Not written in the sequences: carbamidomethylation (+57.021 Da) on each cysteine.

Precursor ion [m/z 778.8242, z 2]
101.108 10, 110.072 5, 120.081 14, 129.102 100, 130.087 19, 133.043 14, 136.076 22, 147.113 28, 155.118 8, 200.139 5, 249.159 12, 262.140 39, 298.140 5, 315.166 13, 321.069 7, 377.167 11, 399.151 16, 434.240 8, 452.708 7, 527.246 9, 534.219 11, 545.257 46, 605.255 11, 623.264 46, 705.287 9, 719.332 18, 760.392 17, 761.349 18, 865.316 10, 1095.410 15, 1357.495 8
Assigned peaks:
ion	m/z
a1	101.108
F immonium	120.081
y1-H2O	129.102
y1-NH3	130.087
C(cam) immonium	133.043
y1	147.113
b2	200.139
y2	262.140
b3-NH3	298.140
b3	315.166
internal CC	321.069
y3	377.167
internal PADD	399.151
y5-H2O	527.246
y5	545.257
y6	705.287
y7	865.316
y9	1095.410
y11	1357.495
Ranking:
- KADFTECCPADDK: 99%
Elemental formula: C63H97N17O25S2
Monoisotopic mass: 1555.6283 Da
Error: +3.6 ppm
Matched intensity: 67%
Backbone bonds with an ion: 9 of 12
From protein: Albumin (ALB, P35747)
Measured neutral mass: 1555.634 Da
Cleavage: one end was not made by the enzyme

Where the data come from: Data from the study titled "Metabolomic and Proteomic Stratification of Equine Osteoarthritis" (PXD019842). The sample originates from Equus caballus. Sample conditions: material: synovial fluid; extract: native (no depletion). Enzyme: trypsin. Data acquired on Q Exactive.